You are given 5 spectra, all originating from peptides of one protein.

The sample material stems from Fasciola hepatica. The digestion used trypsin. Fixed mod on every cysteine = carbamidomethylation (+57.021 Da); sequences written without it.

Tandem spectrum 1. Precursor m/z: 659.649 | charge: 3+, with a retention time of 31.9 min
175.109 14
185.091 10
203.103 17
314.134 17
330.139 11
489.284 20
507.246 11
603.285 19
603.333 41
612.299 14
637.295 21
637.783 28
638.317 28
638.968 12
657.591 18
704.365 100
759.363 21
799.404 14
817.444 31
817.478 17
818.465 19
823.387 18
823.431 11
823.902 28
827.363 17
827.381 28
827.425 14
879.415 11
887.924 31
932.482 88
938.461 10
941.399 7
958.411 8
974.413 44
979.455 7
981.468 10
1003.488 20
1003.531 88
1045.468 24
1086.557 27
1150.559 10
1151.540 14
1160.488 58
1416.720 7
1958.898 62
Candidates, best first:
  TTEKTEHM(ox)ADITNNLSR	almost certain, 99%
Peak annotations:
175.11: a2
185.09: b2-H2O
203.10: b2
314.13: b3-H2O
489.28: y4
603.33: y5
637.30: b11^2+
638.32: p-CH4SO^3+
704.37: y6
759.36: y13^2+
817.44: y7
823.39: y14^2+
827.38: b7
879.42: y15-NH3^2+
887.92: y15^2+
932.48: y8
938.46: y16^2+
974.41: b8
981.47: b9-CH4SO
1003.53: y9
1045.47: b9
1086.56: y10-CH4SO
1150.56: y10
1160.49: b10

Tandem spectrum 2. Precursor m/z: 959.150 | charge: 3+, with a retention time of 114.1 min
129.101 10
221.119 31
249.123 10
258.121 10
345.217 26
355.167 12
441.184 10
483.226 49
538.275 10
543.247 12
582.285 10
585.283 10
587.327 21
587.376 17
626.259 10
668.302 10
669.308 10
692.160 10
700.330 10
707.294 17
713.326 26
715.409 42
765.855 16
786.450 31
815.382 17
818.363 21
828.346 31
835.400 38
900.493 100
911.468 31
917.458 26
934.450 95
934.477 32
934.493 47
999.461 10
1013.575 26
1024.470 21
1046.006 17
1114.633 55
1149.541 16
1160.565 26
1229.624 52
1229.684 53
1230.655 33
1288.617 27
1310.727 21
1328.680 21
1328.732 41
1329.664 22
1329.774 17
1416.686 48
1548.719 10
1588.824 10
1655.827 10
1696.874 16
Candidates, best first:
  TFQESNKVPEQQMVDTINAQLEGIR	almost certain, 99%
Peak annotations:
249.12: b2
700.33: b12-NH3^2+
707.29: b6
713.33: internal-PEQQMV
715.41: y6
765.86: b13-NH3^2+
786.45: y7
815.38: b14-NH3^2+
818.36: b7-NH3
835.40: b7
900.49: y8
934.45: b8
1013.58: y9
1114.63: y10
1160.57: b10
1229.62: y11
1288.62: b11
1310.73: y12-H2O
1328.73: y12
1416.69: b12

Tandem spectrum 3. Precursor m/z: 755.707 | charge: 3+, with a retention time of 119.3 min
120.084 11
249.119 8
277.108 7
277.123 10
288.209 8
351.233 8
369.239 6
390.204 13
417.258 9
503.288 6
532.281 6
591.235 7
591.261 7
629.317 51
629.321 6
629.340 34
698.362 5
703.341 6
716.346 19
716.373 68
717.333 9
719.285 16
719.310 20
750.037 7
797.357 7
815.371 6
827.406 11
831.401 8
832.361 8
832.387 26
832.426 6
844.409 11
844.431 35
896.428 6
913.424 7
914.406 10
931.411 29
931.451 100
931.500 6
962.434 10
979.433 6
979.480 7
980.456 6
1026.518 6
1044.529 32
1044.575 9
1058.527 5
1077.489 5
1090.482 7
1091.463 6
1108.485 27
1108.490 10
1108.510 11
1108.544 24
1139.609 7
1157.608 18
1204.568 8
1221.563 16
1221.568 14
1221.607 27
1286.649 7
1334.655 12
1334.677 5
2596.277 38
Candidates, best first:
  FEENAQLFELLSQSPDEIR	almost certain, 99%
Peak annotations:
249.12: a2
277.12: b2
532.28: y4
591.24: b5
629.32: y5
716.35: y6
719.31: b6
750.04: p-NH3^3+
832.39: b7
844.41: y7
913.42: y8-H2O
914.41: y8-NH3
931.45: y8
962.43: b8-NH3
979.43: b8
1026.52: y9-H2O
1044.53: y9
1090.48: b9-H2O
1091.46: b9-NH3
1108.49: b9
1139.61: y10-H2O
1157.61: y10
1204.57: b10-NH3
1221.57: b10
1286.65: y11
1334.66: b11

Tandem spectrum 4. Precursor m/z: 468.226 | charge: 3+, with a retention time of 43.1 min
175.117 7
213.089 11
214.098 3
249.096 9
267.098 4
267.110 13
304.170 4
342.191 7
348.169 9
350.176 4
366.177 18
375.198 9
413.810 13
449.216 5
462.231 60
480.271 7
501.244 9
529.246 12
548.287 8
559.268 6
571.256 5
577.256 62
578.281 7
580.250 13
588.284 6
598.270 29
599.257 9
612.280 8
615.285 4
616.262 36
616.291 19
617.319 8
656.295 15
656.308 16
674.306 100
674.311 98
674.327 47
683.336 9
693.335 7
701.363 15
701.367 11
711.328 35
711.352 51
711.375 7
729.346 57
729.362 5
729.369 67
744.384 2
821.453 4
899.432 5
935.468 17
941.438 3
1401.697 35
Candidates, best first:
  EHVYSLPDSAER	almost certain, 99%
Peak annotations:
175.12: y1
213.09: internal-PD
249.10: b2-H2O
267.11: b2
348.17: b3-H2O
366.18: b3
375.20: y3
462.23: y4
501.24: a4
529.25: b4
577.26: y5
598.27: b5-H2O
616.26: b5
656.30: y6-H2O
674.31: y6
701.36: a6
711.35: b6-H2O
729.36: b6
941.44: b8

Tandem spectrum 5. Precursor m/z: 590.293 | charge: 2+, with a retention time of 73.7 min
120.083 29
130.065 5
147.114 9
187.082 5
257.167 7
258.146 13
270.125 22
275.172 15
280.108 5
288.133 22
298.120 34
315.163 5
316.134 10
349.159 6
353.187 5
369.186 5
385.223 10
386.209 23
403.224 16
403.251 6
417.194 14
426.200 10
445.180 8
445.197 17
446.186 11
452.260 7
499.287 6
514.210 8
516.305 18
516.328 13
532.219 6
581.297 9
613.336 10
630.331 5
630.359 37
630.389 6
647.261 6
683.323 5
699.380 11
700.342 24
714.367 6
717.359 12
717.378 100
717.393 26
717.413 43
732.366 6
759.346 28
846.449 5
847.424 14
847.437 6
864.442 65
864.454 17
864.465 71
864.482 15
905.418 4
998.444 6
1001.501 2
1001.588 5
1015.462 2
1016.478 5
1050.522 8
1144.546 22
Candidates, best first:
  EWFSNLQQK	almost certain, 99%
Peak annotations:
120.08: immonium F
147.11: y1
258.15: y2-NH3
275.17: y2
288.13: a2
298.12: b2-H2O
316.13: b2
385.22: y3-H2O
386.21: y3-NH3
403.22: y3
445.18: b3-H2O
499.29: y4-NH3
516.31: y4
532.22: b4-H2O
581.30: p-H2O^2+
613.34: y5-NH3
630.36: y5
699.38: y6-H2O
717.39: y6
759.35: b6-H2O
846.45: y7-H2O
847.44: y7-NH3
864.45: y7
905.42: b7
1015.46: b8-H2O
1050.52: y8

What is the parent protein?
Programmed cell death 6-interacting protein (D915_006038, A0A4E0RX62).

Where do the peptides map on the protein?
EWFSNLQQK (172-180), EHVYSLPDSAER (367-378), FEENAQLFELLSQSPDEIR (445-463), TFQESNKVPEQQMVDTINAQLEGIR (524-548), TTEKTEHMADITNNLSR (631-647).

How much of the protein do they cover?
82 of 779 amino acid residues (11%).